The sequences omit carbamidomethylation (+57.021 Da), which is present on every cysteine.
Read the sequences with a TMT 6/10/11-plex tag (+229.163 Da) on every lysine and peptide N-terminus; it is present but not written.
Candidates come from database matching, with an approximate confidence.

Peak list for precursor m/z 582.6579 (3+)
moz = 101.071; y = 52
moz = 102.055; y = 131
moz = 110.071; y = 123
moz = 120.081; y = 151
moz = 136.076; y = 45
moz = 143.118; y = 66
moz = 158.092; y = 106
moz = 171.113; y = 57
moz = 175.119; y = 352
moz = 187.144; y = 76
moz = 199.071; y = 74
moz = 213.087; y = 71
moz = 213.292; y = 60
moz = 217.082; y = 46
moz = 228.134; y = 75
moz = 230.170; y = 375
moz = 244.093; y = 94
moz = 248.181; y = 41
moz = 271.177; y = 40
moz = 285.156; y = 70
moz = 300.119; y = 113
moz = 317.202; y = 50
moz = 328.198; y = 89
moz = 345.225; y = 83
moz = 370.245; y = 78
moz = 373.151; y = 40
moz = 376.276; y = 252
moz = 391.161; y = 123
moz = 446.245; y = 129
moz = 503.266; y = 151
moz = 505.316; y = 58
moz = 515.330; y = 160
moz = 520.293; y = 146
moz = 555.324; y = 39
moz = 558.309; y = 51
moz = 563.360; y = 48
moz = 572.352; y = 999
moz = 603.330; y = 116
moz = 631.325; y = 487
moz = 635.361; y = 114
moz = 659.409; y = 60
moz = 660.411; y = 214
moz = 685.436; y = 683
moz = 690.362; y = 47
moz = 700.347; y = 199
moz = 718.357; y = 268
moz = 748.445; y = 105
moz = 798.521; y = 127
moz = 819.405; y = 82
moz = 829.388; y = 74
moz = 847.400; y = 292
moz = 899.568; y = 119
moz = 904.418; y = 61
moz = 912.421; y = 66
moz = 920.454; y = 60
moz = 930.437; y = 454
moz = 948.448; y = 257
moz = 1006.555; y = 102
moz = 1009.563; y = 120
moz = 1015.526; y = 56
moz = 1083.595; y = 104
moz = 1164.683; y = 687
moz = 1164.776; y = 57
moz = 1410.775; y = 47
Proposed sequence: SEGQSETILGGLGLR, 0.99
Mods: only the fixed ones
Monoisotopic mass: 1744.9522 Da
Share of listed intensity explained: 66%
Bond coverage: 12 of 14
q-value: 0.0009
Protein match: Aldo-keto reductase family 7 member A3 (AKR7A3, O95154)
Location: 50-64
Protein's organism: Homo sapiens
Peak assignments:
101.071  Q immonium
102.055  E immonium
143.118  int. LG-CO
158.092  y1-NH3
171.113  int. LG
175.119  y1
199.071  int. SE-H2O
217.082  int. SE
228.134  int. LGG
230.170  whole tag
271.177  y2-NH3
285.156  int. GGLG
317.202  b1
328.198  y3-NH3
345.225  y3
446.245  b2
503.266  b3
515.330  y5
555.324  y6-NH3
572.352  y6
603.330  a4
631.325  b4
685.436  y7
690.362  a5
700.347  b5-H2O
718.357  b5
798.521  y8
819.405  a6
829.388  b6-H2O
847.400  b6
899.568  y9
920.454  a7
930.437  b7-H2O
948.448  b7

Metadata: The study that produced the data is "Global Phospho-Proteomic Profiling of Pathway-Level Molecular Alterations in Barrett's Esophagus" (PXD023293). Sample source (organism): Homo sapiens. Sample conditions: material: esophageal biopsy; multiplexed: Barrett's esophagus, paired adjacent normal and non-Barrett's control biopsies. Proteolytic enzyme: trypsin. Mass spectrometer used: Q Exactive HF-X. Note that fragments of known charge are reported as if singly charged.